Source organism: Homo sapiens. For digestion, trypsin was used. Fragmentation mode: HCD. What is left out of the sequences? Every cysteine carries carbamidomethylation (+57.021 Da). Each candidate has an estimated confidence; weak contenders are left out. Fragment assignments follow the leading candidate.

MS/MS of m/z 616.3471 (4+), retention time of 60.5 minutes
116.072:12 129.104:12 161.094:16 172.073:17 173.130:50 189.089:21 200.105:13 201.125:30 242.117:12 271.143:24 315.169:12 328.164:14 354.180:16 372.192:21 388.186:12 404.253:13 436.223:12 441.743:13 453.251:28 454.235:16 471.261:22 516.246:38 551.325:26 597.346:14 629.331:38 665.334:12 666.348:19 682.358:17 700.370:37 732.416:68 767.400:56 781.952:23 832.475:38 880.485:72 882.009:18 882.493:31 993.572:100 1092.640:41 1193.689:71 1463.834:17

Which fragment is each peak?
y1-H2O	129.10
a2	161.09
int. GN	172.07
int. VT-CO	173.13
b2	189.09
int. AQ	200.11
int. VT	201.13
b3-H2O	242.12
int. VGN	271.14
int. NVT	315.17
int. AQQ	328.16
int. TVGN	372.19
b4	388.19
y3	404.25
b5	516.25
y4	551.33
y10^2	597.35
b6	629.33
y5	666.35
b7-H2O	682.36
b7	700.37
y13^2	732.42
y6	767.40
y14^2	781.95
y15^2	832.48
y7	880.49
y16^2	882.01
y8	993.57
y9	1092.64
y10	1193.69
y13	1463.83

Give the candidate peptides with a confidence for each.
STAQQLAVTVGNVTVIITDFKEK
Assignment confidence: secure
Could also be: none found

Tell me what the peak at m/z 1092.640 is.
m/z 1092.640 represents y9, namely the last 9 residues (VIITDFKEK), charge 1+.

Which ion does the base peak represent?
What appears at m/z 993.572 is y8, namely the last 8 residues (IITDFKEK), charge 1+.